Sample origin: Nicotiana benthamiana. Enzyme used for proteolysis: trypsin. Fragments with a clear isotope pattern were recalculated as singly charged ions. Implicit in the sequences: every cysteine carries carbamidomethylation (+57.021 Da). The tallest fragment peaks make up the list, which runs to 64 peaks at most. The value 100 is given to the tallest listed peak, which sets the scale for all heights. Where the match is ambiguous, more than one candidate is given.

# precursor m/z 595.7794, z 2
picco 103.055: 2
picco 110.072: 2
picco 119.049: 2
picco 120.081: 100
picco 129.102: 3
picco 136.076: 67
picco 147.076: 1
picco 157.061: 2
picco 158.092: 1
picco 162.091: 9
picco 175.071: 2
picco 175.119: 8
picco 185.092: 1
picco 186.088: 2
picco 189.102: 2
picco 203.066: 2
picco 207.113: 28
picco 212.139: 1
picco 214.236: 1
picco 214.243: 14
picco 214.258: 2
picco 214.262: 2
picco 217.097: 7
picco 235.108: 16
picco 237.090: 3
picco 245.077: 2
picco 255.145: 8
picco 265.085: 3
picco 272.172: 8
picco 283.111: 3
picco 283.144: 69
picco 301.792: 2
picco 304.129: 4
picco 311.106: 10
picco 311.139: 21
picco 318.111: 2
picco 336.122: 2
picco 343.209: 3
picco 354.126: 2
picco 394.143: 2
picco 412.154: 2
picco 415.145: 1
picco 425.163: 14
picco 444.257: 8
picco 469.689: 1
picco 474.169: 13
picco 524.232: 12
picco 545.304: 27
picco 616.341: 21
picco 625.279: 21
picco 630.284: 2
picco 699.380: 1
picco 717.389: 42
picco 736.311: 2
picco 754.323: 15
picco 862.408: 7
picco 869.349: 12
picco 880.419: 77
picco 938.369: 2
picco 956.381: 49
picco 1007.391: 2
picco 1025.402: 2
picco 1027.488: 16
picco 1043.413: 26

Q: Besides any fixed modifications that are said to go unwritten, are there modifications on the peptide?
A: Modified: yes (dioxidation on M3).

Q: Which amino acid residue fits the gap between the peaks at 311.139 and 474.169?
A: Between the peaks lies a gap of 163.030, matching methionine (M) with dioxidation, for which the residue mass is 163.030.

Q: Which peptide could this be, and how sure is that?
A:
1) YFM(diox)TATTAPR - highly likely

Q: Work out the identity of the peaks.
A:
- 120.081: imm. F
- 136.076: imm. Y
- 158.092: y1-NH3
- 175.119: y1
- 237.090: int. M(diox)T-CO
- 255.145: y2-NH3
- 265.085: int. M(diox)T
- 272.172: y2
- 283.111: int. FM(diox)-CO
- 283.144: a2
- 311.106: int. FM(diox)
- 311.139: b2
- 318.111: int. M(diox)TA-H2O
- 336.122: int. M(diox)TA
- 343.209: y3
- 394.143: int. FM(diox)T-H2O
- 412.154: int. FM(diox)T
- 444.257: y4
- 474.169: b3
- 545.304: y5
- 616.341: y6
- 699.380: y7-H2O
- 717.389: y7
- 862.408: y8-H2O
- 880.419: y8
- 1027.488: y9